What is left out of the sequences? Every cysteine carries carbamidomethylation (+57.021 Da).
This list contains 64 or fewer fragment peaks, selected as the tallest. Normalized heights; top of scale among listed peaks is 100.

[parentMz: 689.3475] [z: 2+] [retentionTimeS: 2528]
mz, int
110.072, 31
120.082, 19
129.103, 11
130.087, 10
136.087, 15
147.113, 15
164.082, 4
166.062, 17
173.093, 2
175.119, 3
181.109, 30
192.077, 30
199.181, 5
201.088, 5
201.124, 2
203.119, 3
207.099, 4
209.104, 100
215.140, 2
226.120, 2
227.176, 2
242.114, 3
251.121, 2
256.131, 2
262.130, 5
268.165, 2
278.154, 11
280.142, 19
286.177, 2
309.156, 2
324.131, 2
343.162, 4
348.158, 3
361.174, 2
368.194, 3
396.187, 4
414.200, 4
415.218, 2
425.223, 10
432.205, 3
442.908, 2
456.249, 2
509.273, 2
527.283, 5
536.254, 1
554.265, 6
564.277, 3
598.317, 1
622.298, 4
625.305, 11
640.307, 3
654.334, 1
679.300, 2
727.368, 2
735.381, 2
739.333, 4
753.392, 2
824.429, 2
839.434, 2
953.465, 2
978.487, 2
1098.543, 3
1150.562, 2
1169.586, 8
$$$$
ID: AHASTATIAEFMK
Conf.: 0.99
Competing matches: none
Modified residues: none; Chemical formula: C60H96N16O19S; Monoisotopic mass: 1376.6758 Da; Matched intensity: 70%; Backbone bonds with an ion: 9 of 12; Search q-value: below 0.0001; Protein match: Phosphoglycerate kinase (pgk, A0A0B7GTT2); Neutral mass: 1376.680 Da
Fragment assignments:
  147.11 y1
  278.15 y2
  425.22 y3
  554.27 y4
  625.31 y5
  839.43 y7
  1098.54 y10
  1169.59 y11
  209.10 b2
  280.14 b3
  640.31 b7
  753.39 b8
  824.43 b9
  953.47 b10
  129.10 y1-H2O
  130.09 y1-NH3
  536.25 y4-H2O
  262.13 b3-H2O
  622.30 b7-H2O
  735.38 b8-H2O
  368.19 b8-H2O²⁺
  181.11 a2
  173.09 int. TA
  201.09 int. AE
  215.14 int. TI
  268.17 int. ATI-H2O
  286.18 int. ATI
  348.16 int. AEF
  361.17 int. STAT
  415.22 int. TIAE
  110.07 imm(H)
  120.08 imm(F)

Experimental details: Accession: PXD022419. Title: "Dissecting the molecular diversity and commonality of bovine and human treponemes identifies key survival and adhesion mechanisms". Conditions of this sample: material: cell pellet. Proteins were digested with trypsin. Source instrument: Q Exactive.